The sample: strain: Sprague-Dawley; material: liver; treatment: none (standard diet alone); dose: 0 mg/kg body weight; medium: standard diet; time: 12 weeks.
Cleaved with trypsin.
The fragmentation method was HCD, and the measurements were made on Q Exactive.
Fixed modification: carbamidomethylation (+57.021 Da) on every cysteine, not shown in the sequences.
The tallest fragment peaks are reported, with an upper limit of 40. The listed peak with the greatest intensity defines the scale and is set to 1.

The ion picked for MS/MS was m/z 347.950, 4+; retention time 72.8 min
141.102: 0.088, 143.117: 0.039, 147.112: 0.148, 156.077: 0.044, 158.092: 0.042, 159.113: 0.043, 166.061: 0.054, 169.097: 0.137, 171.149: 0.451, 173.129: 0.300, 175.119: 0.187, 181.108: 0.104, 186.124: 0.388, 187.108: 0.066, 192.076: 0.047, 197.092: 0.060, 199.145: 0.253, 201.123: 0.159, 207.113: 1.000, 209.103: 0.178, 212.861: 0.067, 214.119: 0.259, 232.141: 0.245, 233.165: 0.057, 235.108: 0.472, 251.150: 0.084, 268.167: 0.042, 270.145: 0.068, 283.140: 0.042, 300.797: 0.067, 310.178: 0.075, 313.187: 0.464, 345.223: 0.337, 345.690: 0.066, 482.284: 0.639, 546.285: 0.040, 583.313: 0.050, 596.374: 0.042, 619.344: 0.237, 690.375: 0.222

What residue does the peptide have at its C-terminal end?
R (arginine).

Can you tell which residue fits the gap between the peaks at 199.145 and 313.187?
The residue matching the gap of 114.042 is asparagine (N), residue mass 114.043.

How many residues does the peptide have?
A total of 13 residues.

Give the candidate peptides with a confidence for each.
VVNVSSLAHHLGR
Conf.: 0.99

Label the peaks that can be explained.
482.284 -> y4, 313.187 -> b3, 171.149 -> a2, 186.124 -> internal VN-CO, 345.223 -> y3, 173.129 -> internal SL-CO, 214.119 -> internal VN, 199.145 -> b2, 232.141 -> y2, 619.344 -> y5, 690.375 -> y6, 175.119 -> y1, 209.103 -> internal AH, 201.123 -> internal SL, 169.097 -> internal VS-H2O, 181.108 -> internal AH-CO, 251.150 -> internal HL, 310.178 -> y5 2+, 345.690 -> y6 2+, 187.108 -> internal VS, 159.113 -> internal VS-CO, 158.092 -> y1-NH3

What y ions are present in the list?
y1, y2, y3, y4, y5 and y6.

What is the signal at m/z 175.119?
The peak at m/z 175.119 comes from y1, that is, the last residue (R), charge 1+.

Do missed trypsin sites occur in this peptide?
No, none.

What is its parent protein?
NADP-retinol dehydrogenase (Rdh11, Q6TUD3), residues 253 to 265 (shared; other genes: 1).